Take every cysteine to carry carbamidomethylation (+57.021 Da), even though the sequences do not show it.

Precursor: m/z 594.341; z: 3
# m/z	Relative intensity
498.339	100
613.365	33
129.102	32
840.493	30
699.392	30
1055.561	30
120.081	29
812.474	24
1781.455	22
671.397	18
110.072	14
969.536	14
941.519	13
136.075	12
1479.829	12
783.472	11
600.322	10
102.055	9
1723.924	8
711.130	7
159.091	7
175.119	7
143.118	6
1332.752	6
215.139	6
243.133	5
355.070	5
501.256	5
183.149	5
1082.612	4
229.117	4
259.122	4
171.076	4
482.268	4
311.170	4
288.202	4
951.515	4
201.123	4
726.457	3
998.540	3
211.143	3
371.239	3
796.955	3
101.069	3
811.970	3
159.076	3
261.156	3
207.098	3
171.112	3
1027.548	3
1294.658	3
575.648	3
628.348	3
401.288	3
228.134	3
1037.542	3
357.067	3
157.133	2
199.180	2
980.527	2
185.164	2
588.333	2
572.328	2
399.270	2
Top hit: ASWRVVLEGGIDPILR 0.99
PTMs: none
Formula: C81H133N23O22
Theoretical neutral mass: 1779.9996 Da
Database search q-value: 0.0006
Source protein: Myeloperoxidase (Mpo, P11247)
Protein positions: 507-522
Taxon: Mus musculus
Residues whose order the peaks leave open: A1-S2, W3-R4
Peak labels:
immonium E 102.06
int. GI-CO 143.12
b2 159.08
immonium W 159.09
int. GI 171.11
y1 175.12
int. PI-CO 183.15
int. ID-CO 201.12
int. PI 211.14
int. LE-CO 215.14
int. GGI 228.13
int. ID 229.12
int. LE 243.13
y2 288.20
y3 401.29
y4 498.34
b4 501.26
a5 572.33
parent-H2O(3+) 588.33
b5 600.32
y5 613.37
a6 671.40
b6 699.39
y7 783.47
y14(2+) 811.97
b7 812.47
y8 840.49
b8 941.52
y9-H2O 951.52
y9 969.54
b9-H2O 980.53
b9 998.54
b10-H2O 1037.54
b10 1055.56
y10 1082.61

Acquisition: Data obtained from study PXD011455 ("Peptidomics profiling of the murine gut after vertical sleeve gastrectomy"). The sample was taken from Mus musculus. Recorded for this sample: extract: 80% acetonitrile supernatant, HLB solid phase extraction, reduced and alkylated peptides. The peptides went into the measurement without being digested by a protease. Acquisition instrument: Q Exactive.